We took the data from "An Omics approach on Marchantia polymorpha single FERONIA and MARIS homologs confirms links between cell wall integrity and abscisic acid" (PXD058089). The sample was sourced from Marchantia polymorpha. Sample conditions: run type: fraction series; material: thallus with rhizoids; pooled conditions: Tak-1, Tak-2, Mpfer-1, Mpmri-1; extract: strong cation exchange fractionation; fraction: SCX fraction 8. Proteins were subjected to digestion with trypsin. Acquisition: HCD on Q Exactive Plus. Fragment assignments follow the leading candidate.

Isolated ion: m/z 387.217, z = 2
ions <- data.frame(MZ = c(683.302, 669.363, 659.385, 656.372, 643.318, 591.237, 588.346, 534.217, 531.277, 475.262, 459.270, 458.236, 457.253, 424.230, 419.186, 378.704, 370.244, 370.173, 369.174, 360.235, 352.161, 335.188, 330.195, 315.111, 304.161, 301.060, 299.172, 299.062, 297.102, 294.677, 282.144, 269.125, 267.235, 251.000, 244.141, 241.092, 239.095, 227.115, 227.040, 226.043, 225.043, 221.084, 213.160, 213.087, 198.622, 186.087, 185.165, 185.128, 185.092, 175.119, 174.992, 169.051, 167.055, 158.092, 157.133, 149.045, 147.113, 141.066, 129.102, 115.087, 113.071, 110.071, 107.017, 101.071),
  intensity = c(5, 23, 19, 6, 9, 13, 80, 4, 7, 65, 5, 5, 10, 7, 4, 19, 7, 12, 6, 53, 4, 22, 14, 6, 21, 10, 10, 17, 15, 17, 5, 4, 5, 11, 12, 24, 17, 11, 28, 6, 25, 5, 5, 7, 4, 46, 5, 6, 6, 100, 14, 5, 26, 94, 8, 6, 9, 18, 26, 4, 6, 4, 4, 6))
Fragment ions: 175.119 (y1 +R), 360.235 (y3 +GK), 475.262 (y4 +D), 588.346 (y5 +L), 294.677 (y5++), 659.385 (y6 +A), 330.195 (y6++), 186.087 (b2 +NA), 299.172 (b3 +L), 457.253 (y4-H2O), 458.236 (y4-NH3), 282.144 (b3-NH3), 158.092 (a2), 378.704 (prec-NH3++), 157.133 (internal AL-CO), 185.128 (internal AL)
Sequences that fit:
  NALDGKR (confident)
Modifications: none
Monoisotopic mass: 772.4192 Da
Matched intensity: 52%
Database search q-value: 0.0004
Protein: Uncharacterized protein (Mp_6g12820, A0AAF6BRE8)
Position in protein: 55-61
Organism: Marchantia polymorpha